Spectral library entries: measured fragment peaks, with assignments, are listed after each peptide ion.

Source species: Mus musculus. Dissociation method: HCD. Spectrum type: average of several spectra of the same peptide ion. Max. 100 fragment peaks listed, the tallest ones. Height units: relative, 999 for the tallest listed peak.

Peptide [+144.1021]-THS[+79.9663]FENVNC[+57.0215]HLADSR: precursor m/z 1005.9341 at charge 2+
110.071 313 Imm-H
110.845 25
131.212 20
145.105 34 tag ion
145.115 37
158.093 26 y1-NH3
161.557 23
175.118 108 y1
207.086 30
214.004 21
218.161 113 a1
228.144 26
239.590 19
245.125 36 y2-NH3
246.156 127 b1
250.590 24
262.151 999 y2
266.133 20
277.835 21
297.986 24
340.451 26
355.221 28 a2
365.210 35 b2-H2O
377.176 75 y3
383.217 90 b2
388.481 20
397.234 27
405.638 19
411.178 27 internal C[+57.0215]HL
448.215 103 y4
452.235 139 b3-H3PO4
453.245 24 b3-H3PO4 iso1
552.281 23
561.299 105 y5
571.315 57
599.303 62 b4-H3PO4
698.356 66 y6
728.356 29 b5-H3PO4
739.352 29
746.774 22
810.365 25
826.856 21
834.374 136 y14-H3PO4++
842.388 86 b6-H3PO4
858.381 40 y7
874.854 35 y14-NH3++
935.429 35
941.444 28
947.406 27
947.940 51
948.427 51
955.404 48 y8-NH3
956.940 157 parent-H3PO4++
972.437 117 y8
1015.129 25
1054.537 23
1055.504 62 b8-H3PO4
1056.522 36 b8-H3PO4 iso1
1071.499 45 y9
1072.483 36
1167.579 23
1179.509 27
1185.536 169 y10
1187.507 41
1216.494 28
1249.506 20
1269.544 40
1314.578 100 y11
1334.589 28
1461.651 79 y12
1462.678 81 y12 iso1
1507.672 49
1530.674 194 y13-H3PO4
1531.658 163 y13-H3PO4 iso1
1558.643 60
1582.359 27
1651.734 39 b13-H3PO4
1652.719 60 b13-H3PO4 iso1
1667.709 91 y14-H3PO4
1721.770 24
1750.739 42
1751.749 57
1768.779 179
1769.793 228
1778.791 33
1782.707 27
Chance of being right: 99%

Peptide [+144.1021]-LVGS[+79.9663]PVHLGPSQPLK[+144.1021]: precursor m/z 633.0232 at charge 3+
104.924 22
106.309 33
110.071 999 Imm-H
125.298 28
145.106 108 tag ion
153.343 26
155.078 30 internal GP
157.101 27
183.028 23
196.614 28
216.678 27
218.756 22
223.155 72 internal HL-CO
230.196 59 a1
251.150 126 internal HL
258.192 111 b1
271.950 24
291.214 322 y1
308.174 30 internal HLG
326.218 36
331.855 23
357.259 77 b2
386.751 30
394.747 83
404.299 71 y2
407.251 88 y6++
408.746 312 b7-H3PO4++
417.748 78
435.760 37 y7++
443.736 329
447.272 35 internal PVHL
457.733 518 b7++
465.283 70 b8-H3PO4++
483.304 559 b4-H3PO4
493.798 80 b9-H3PO4++
500.281 53
500.355 53
501.351 855 y3
503.339 28
514.281 34 b8++
514.784 37 b8++ iso1
542.784 129 b9++
560.832 257 y9++
573.307 38
580.355 92 b5-H3PO4
581.366 50 b5-H3PO4 iso1
586.340 35
594.350 47
594.698 46
600.029 59
600.363 383 parent-H3PO4+++
606.364 155
611.398 37 y4-H2O
612.379 71 y4-NH3
613.398 43
617.418 39
621.698 25
627.680 32
640.869 31
641.365 39
649.877 46 b12-H3PO4++
651.428 111
658.887 147 y11++
677.601 28
679.422 380 b6-H3PO4
689.844 44 b12-H2O++
690.346 44 b12-NH3++
697.435 55
716.436 82 y5
721.913 107 y13-H3PO4++
749.406 121 a6
771.452 43 y14-H3PO4++
771.952 65 y14-H3PO4++ iso1
777.400 286 b6
785.453 33
813.493 356 y6
816.476 46 b7-H3PO4
819.484 31
827.986 140
868.516 36
870.514 766 y7
876.993 36
914.468 50 b7
983.597 278 y8
1048.237 25
1120.673 47 y9
1304.487 29
1376.176 25
1504.854 28
1531.319 26
1563.190 29
1692.664 27
1766.122 26
Chance of being right: 99%

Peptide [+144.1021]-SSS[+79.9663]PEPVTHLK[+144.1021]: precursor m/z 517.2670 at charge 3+
102.055 59 Imm-E
110.072 536 Imm-H
145.109 103 tag ion
163.120 58
169.134 302 internal PV-CO
175.120 28
197.129 113 internal PV
199.108 92 internal PE-CO
201.124 24 internal VT
204.147 48 a1
211.119 37 internal TH-CO
220.126 178
222.090 30
223.156 30 internal HL-CO
227.103 129 internal PE
229.130 108
232.140 104 b1
234.122 25
239.115 141 internal TH
243.129 42
251.152 32 internal HL
252.134 21
271.183 475 y3++
280.165 55 internal PVT-H2O
284.646 22
291.215 701 y1
293.652 76
296.123 39
298.176 98 internal PVT
298.646 52
307.650 116
312.699 39 y4-H2O++
319.177 43 b2
321.204 23
321.707 499 y4++
342.642 27
347.170 25
352.197 38 internal THL
356.175 54
356.638 59
358.181 27
370.184 103
371.241 52 y5++
388.195 948 b3-H3PO4
404.300 999 y2
405.156 31
410.763 99 y6-H2O++
418.767 20
419.267 26
419.768 671 y6++
456.227 24
465.276 25
467.249 22
467.766 123
468.275 31
470.584 20
472.606 34
475.286 35 y7-H2O++
476.250 21
478.605 136
479.263 23
483.895 25
484.611 230 parent-H3PO4+++
484.892 23
490.615 101
511.270 34 parent-H2O+++
514.805 47
515.313 27
532.814 79 y8++
541.359 503 y3
548.319 33 internal PVTHL
567.327 69 y9-H3PO4++
567.820 32 y9-H3PO4++ iso1
568.289 60
584.279 46
586.290 41
596.280 231
598.368 35
601.834 27
614.292 365 b5-H3PO4
624.405 34 y4-H2O
632.298 82
642.406 637 y4
684.273 74 a5
694.261 21 b5-H2O
712.267 651 b5
723.113 24
740.360 23
741.472 91 y5
742.465 31 y5 iso1
792.395 57
810.403 37
838.528 334 y6
875.432 54
893.449 48
908.370 39
911.456 26 b8-H3PO4
991.417 41 b8-H2O
1413.981 22
1507.591 23
Chance of being right: 98%

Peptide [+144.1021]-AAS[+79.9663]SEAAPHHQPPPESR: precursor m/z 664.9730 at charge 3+
110.071 262 Imm-H
138.068 22
142.948 28
155.092 39
163.120 43
175.118 51 y1
207.123 34 internal PH-CO
216.146 19 b1
225.098 70
235.118 27 internal PH
249.099 29
262.151 175 y2
266.124 111 internal HQ
272.172 41
341.679 20 y6++
356.207 63 b3-H3PO4
372.176 26 internal PHH
385.196 44
421.209 32 internal PPPE
431.175 23
456.724 20
460.738 20
474.239 63 y8++
474.737 150 b9-H3PO4++
488.248 29 y4
500.238 47 internal PHHQ
528.328 30
529.270 81
542.765 44 y9++
543.266 120 b10-H3PO4++
549.678 31
551.776 60
552.281 61
552.792 23
567.703 20
572.280 41 b5-H3PO4
574.295 20
578.255 43
578.749 25
585.299 96 y5
591.294 80 y10++
592.242 23 b10++
592.329 29
593.298 31
593.797 35
595.630 80
595.967 122
601.253 20
601.632 21
606.301 64
606.795 65
607.296 362 b11-H3PO4++
611.628 19
615.332 58
615.366 61
616.297 47
616.794 255
626.306 21
626.638 73
628.625 69
629.304 21
631.984 67
632.313 646 parent-H3PO4+++
638.315 82
642.299 25
643.319 89 b6-H3PO4
655.290 18
656.279 56 b11++
662.340 25 y12++
670.251 34 b5
682.351 999 y6
686.368 19
700.851 20
701.353 37
701.875 19
714.353 186 b7-H3PO4
741.291 39 b6
770.368 20 y14++
770.866 39
792.409 24 y7-H2O
793.383 59 y7-NH3
804.865 23 y15-H3PO4++
810.410 162 y7
812.324 72 b7
817.899 37
840.402 20 y16-H3PO4++
840.886 27
867.410 35
875.911 54
920.464 49
921.508 22
947.476 82 y8
948.468 204 b9-H3PO4
950.503 20
961.419 32
1046.455 19 b9
1047.464 21 b9 iso1
1085.536 23 b10-H3PO4
1181.613 22
1214.599 20
Chance of being right: 95%
Lower-ranked matches: [+144.1021]-AASS[+79.9663]EAAPHHQPPPESR (5%)

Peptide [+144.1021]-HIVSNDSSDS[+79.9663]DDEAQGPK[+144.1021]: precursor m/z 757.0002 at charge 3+
101.071 49 Imm-Q
102.055 27 Imm-E
104.111 26
110.072 30 Imm-H
127.087 27 internal GP-CO
145.109 181 tag ion
155.081 34 internal GP
157.061 26
163.120 26
175.119 29
179.064 70
182.072 40
185.055 46 internal DS-H2O
194.638 73 y2++
200.103 34 internal AQ
202.082 29 internal SN
203.066 32 internal DS
228.098 27
228.183 55
232.140 31
245.076 43 internal DE
254.077 25
254.174 20 a1
272.088 37
278.173 75
282.072 28
282.169 243 b1
291.216 402 y1
300.083 113
301.198 22
316.115 34 internal DEA
317.110 45 internal SND
328.077 22
367.259 37 a2
369.105 57
387.113 42
388.268 573 y2
395.253 363 b2
397.098 21
405.716 90 b6++
409.268 40
410.252 43
415.110 141
427.279 53 y3-H2O
429.126 20
440.228 32 b7-H2O++
440.723 32 b7-NH3++
443.285 24
445.290 999 y3
449.231 23 b7++
456.136 23
460.254 39
466.326 44 a3
475.299 88
484.131 36
494.322 360 b3
502.142 68
526.141 24
544.154 45
547.280 21
553.155 25
555.337 126 y4-H2O
556.323 413 y4-NH3
563.341 84 b4-H2O
571.164 25
573.348 92 y4
581.354 49 b4
582.364 20 b4 iso1
589.175 33
609.349 84
615.192 26
627.370 22
642.283 38 b11-H3PO4++
644.385 263 y5
677.393 27
681.788 23
687.364 45
690.792 48
691.284 61
695.397 85 b5
699.359 32
699.790 81
700.373 72
701.401 38
708.900 24
709.382 34
717.351 27
755.291 23
764.315 42 b13-H3PO4++
773.429 79 y6
810.424 218 b6
879.444 92 b7-H2O
888.451 55 y7
897.454 77 b7
948.464 40
966.476 54 b8-H2O
984.490 36 b8
1072.509 23 y9-H3PO4
1099.514 34 b9
1187.528 29 y10-H3PO4
Chance of being right: 98%